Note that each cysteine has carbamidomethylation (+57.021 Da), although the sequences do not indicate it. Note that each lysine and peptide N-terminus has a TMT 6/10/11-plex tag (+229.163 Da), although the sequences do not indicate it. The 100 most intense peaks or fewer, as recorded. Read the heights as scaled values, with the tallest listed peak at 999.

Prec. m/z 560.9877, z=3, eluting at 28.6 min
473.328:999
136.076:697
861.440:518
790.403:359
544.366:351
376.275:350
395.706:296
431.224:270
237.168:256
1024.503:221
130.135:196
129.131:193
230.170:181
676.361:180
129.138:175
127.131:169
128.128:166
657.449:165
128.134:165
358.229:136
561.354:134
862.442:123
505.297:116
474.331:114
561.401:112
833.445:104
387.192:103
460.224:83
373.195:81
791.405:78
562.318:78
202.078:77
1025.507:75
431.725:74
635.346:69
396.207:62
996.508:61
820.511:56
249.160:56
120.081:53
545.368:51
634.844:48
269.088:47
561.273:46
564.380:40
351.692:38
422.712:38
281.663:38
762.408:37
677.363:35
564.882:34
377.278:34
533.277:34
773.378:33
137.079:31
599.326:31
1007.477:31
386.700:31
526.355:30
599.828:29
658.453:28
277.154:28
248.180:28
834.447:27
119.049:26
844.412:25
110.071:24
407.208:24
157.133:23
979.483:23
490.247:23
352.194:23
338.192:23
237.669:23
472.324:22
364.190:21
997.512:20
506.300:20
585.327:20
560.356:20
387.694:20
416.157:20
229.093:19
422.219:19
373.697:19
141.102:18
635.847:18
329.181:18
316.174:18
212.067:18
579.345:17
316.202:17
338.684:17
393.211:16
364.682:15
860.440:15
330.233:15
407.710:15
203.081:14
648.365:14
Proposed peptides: {"QFGNNAYIAPK": "99%"}
Elemental formula: C72[13C]8H123N17[15N]2O20; Measured neutral mass: 1679.941 Da
Identified fragments: 120.081 is imm(F), 127.131 is reporter ion, 128.128 is reporter ion, 128.134 is reporter ion, 129.131 is reporter ion, 129.138 is reporter ion, 130.135 is reporter ion, 136.076 is imm(Y), 137.079 is imm(Y) 13C, 229.093 is int NN, 230.170 is intact tag, 237.168 is y2^2+, 237.669 is y2^2+ 13C, 249.160 is int YI-CO, 277.154 is int YI, 330.233 is a1, 358.229 is b1, 376.275 is y1, 377.278 is y1 13C, 473.328 is y2, 474.331 is y2 13C, 505.297 is b2, 506.300 is b2 13C, 526.355 is y3-H2O, 544.366 is y3, 545.368 is y3 13C, 648.365 is a4, 657.449 is y4, 658.453 is y4 13C, 676.361 is b4, 677.363 is b4 13C, 762.408 is a5, 773.378 is b5-NH3, 790.403 is b5, 791.405 is b5 13C, 820.511 is y5, 833.445 is a6, 834.447 is a6 13C, 844.412 is b6-NH3, 861.440 is b6, 862.442 is b6 13C, 996.508 is a7, 997.512 is a7 13C, 1007.477 is b7-NH3, 1024.503 is b7, 1025.507 is b7 13C

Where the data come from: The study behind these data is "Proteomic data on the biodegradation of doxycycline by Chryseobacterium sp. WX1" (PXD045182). Sample: Chryseobacterium sp. P567. Experimental condition: strain: WX1; material: cells; time: 24 h; medium: doxycycline degradation medium. The peptides come from proteins digested with trypsin. Instrument: Orbitrap Exploris 480; fragmentation: HCD.